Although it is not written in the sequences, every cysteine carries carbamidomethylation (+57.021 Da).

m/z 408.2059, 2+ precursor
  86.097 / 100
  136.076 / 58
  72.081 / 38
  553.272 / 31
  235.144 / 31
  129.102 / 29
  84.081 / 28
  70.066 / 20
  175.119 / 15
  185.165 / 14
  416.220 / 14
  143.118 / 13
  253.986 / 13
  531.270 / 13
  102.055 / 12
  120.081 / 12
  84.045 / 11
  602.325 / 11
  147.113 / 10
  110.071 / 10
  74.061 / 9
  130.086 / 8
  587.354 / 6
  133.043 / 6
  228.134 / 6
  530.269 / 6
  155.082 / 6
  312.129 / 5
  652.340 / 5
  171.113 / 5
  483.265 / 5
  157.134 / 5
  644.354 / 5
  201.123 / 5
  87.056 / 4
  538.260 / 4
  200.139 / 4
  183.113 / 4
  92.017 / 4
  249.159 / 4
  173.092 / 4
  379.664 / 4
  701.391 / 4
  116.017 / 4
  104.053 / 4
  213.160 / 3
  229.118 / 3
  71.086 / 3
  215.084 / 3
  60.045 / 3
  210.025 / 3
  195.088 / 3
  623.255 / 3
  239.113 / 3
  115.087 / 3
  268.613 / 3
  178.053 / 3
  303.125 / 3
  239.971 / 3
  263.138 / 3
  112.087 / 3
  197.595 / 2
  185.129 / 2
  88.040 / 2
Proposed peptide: YVGSSFR
Estimated confidence: medium
Close rivals: nothing close
Neutral mass: 814.397 Da
Annotated peaks: 60.045 = Imm-S | 72.081 = Imm-V | 112.087 = Imm-R-NH3 | 120.081 = Imm-F | 136.076 = Imm-Y | 175.119 = y(1) | 235.144 = a(2) | 263.138 = b(2) | 553.272 = y(5) | 652.340 = y(6)

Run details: The material is from Arabidopsis thaliana. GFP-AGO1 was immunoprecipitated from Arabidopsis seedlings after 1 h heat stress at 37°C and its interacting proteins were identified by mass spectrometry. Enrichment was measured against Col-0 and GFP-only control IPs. Sample conditions: material: seedlings, GFP immunoprecipitate. The protease used was trypsin. Note that the instrument was Q Exactive Plus.